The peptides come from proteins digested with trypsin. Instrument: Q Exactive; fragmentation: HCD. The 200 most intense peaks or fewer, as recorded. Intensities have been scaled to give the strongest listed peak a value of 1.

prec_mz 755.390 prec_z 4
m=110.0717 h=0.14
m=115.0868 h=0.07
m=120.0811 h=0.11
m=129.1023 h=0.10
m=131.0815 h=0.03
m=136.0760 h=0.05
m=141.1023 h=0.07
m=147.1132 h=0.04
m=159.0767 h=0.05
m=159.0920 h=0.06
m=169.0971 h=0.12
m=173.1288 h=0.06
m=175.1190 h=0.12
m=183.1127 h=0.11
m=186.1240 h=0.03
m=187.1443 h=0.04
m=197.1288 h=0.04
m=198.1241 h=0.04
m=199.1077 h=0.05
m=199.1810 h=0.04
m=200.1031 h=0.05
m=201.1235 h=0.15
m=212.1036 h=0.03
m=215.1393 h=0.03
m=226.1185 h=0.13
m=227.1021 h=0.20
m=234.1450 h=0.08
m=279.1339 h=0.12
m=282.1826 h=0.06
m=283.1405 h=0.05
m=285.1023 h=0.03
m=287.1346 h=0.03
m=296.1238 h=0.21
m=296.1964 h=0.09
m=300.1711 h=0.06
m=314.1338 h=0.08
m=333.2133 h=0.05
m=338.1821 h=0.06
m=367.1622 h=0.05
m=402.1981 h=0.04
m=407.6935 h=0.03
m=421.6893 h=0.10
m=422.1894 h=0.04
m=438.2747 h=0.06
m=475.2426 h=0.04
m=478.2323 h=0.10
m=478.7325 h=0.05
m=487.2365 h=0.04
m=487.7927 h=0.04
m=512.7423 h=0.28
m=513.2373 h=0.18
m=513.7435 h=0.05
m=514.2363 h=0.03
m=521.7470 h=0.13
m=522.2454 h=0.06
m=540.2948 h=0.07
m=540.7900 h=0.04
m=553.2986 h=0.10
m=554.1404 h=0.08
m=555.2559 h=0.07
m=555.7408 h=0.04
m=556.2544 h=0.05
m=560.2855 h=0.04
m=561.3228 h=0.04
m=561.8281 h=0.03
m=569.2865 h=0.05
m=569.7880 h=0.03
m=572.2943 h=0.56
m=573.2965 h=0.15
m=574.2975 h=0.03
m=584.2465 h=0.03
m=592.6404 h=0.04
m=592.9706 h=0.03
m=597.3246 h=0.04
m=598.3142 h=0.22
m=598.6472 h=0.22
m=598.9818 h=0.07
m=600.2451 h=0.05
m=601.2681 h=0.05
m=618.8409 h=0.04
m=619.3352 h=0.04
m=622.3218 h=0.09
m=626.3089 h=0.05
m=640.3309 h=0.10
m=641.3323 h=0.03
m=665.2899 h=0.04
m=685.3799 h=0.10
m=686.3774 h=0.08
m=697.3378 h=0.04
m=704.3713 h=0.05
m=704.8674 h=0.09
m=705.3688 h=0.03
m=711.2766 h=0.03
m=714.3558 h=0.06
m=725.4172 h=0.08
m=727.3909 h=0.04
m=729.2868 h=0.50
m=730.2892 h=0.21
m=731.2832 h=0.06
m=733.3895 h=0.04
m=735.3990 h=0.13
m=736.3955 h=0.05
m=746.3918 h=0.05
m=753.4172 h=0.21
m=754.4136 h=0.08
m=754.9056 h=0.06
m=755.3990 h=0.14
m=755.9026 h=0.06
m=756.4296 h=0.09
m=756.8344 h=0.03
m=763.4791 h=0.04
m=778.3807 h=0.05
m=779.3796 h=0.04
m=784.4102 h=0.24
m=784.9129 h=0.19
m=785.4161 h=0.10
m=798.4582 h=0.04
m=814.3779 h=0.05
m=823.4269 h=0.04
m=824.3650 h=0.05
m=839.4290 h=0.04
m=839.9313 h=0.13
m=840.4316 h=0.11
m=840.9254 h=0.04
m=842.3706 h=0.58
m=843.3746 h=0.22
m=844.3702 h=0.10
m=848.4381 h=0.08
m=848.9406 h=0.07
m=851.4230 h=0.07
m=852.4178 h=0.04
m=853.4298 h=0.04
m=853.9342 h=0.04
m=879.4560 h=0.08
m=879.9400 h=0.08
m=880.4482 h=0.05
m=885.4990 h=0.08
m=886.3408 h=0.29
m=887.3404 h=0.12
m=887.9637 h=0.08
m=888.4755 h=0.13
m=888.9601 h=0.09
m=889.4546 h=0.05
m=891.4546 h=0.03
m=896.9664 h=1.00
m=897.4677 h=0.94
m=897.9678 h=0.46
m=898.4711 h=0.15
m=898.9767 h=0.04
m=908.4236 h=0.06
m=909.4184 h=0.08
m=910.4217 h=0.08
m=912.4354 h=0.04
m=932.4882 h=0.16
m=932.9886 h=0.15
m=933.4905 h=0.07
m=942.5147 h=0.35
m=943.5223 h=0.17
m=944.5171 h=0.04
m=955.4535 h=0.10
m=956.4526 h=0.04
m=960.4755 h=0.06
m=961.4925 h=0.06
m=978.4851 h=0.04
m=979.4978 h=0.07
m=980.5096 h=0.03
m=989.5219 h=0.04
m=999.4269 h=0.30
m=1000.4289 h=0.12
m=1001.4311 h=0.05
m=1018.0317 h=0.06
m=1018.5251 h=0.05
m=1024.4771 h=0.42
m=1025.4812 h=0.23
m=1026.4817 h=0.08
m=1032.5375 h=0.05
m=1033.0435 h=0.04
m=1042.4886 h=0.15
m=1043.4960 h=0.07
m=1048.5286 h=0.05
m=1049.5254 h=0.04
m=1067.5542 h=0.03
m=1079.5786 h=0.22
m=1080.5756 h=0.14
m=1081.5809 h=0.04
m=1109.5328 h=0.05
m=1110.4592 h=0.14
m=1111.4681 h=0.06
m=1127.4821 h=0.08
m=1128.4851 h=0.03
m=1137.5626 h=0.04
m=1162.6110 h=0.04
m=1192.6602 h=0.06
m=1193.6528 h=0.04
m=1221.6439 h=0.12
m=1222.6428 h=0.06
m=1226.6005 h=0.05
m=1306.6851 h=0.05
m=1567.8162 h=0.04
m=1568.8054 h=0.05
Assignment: HM(+15.99)LSDEILSLAPQGGFNLHGSLLPHYR
Certainty: confident, 99%
Mods: oxidation on M2
Formula: C135H208N38O39S
Explained intensity: 61%
Bond coverage: 21 of 26
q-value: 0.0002
Peaks accounted for: y16^2+ 896.9664, y16^2+ M+1 897.4677, b7 842.3706, y4 572.2943, b6 729.2868, y16^2+ M+2 897.9678, b9-H2O 1024.4771, y8 942.5147, b9-H2O^2+ 512.7423, y14^2+ 784.4102, b9-H2O M+1 1025.4812, b7 M+1 843.3746, y16^3+ M+1 598.6472, y9 1079.5786, y16^3+ 598.3142, b6 M+1 730.2892, y14^2+ M+1 784.9129, y8 M+1 943.5223, y17^2+ 932.4882, y16^2+ M+3 898.4711, b9 1042.4886, y17^2+ M+1 932.9886, y4 M+1 573.2965, LS internal 201.1235, imm H 110.0717, y9 M+1 1080.5756, y15-NH3^2+ 839.9313, PQ internal 226.1185, b9^2+ 521.7470, AP internal 169.0971, y1 175.1190, imm F 120.0811, LS-H2O internal 183.1127, y15-NH3^2+ M+1 840.4316, b8^2+ 478.2323, y14^2+ M+2 785.4161, y5 685.3799, b7^2+ 421.6893, b8 955.4535, b7 M+2 844.3702, b9-H2O M+2 1026.4817, y15^2+ 848.4381, y7 885.4990, y5 M+1 686.3774, y16-H2O^2+ 887.9637, b9 M+1 1043.4960, y9^2+ 540.2948, y17^2+ M+2 933.4905, AP-CO internal 141.1023, y15^2+ M+1 848.9406, y16^3+ M+2 598.9818, y2 338.1821, LS-CO internal 173.1288, y10 1192.6602, b9^2+ M+1 522.2454, LAP internal 282.1826, b5 600.2451, b8^2+ M+1 478.7325, PQG internal 283.1405, y19^2+ 1032.5375, imm Y 136.0760, a7 814.3779, b11 1226.6005, b7-H2O 824.3650, b10-H2O^2+ 569.2865, PQ-CO internal 198.1241, y3 475.2426, b11-CH4SO 1162.6110, y8 M+2 944.5171, b6-CH4SO 665.2899, y9 M+2 1081.5809, b8 M+1 956.4526, y14 1567.8162, y19^2+ M+1 1033.0435, b9-CH4SO 978.4851, b7^2+ M+1 422.1894, y12^2+ 727.3909, y15-H2O^2+ 839.4290, y6 798.4582, b10-H2O 1137.5626, b6-H2O 711.2766, b2 285.1023, b10-H2O^2+ M+1 569.7880, b8-CH4SO 891.4546, y4 M+2 574.2975